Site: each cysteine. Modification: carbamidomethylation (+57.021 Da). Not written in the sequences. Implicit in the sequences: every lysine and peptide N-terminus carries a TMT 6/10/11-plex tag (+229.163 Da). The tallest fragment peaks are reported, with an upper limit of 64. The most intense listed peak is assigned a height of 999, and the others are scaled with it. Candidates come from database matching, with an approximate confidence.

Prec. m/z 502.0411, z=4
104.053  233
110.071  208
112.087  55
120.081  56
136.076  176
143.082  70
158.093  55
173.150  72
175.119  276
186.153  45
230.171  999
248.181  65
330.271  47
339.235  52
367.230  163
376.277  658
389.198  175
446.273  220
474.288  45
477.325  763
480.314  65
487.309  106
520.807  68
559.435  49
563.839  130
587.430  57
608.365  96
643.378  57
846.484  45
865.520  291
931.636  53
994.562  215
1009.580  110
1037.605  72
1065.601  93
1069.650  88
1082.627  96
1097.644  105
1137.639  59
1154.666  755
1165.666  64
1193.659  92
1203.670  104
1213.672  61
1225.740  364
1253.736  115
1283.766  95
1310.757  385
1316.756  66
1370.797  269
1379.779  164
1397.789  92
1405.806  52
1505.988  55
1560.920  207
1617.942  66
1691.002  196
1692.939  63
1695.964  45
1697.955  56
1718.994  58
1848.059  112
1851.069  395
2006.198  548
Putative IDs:
#1 HLYLRGGAGVGSMTK, firm
Modified residues: only the fixed ones
Elemental formula: C83[13C]8H151N23[15N]2O23S
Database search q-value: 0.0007
Organism: Homo sapiens
Order not shown by the fragments: L4-A8
Ion assignments:
  376.277 y1
  477.325 y2
  608.365 y3
  367.230 b1
  480.314 b2
  643.378 b3
  1097.644 b8
  1154.666 b9
  1253.736 b10
  1310.757 b11
  1397.789 b12
  1009.580 b7-NH3
  1137.639 b9-NH3
  1379.779 b12-H2O
  339.235 a1
  1069.650 a8
  1225.740 a10
  104.053 imm M
  110.071 imm H
  112.087 imm R-NH3
  136.076 imm Y
  230.171 cleaved tag

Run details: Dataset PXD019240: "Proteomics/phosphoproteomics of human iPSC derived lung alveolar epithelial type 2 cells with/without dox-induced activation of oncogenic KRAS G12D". Organism of origin: Homo sapiens. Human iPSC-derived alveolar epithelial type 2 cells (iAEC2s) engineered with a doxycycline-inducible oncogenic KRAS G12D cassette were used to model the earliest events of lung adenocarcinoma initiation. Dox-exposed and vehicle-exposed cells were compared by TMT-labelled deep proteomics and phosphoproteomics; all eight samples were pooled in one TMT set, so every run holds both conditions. Recorded for this sample: strain: iPSC line with NKX2-1 GFP and SFTPC tdTomato reporters; material: iPSC-derived alveolar epithelial type 2 cells; genotype: doxycycline-inducible KRAS G12D in AAVS1; extract: whole proteome; tmt mix: doxycycline vs vehicle. The digesting enzyme was trypsin. Spectra were acquired on Q Exactive HF-X. Fragments with a clear isotope pattern were recalculated as singly charged ions.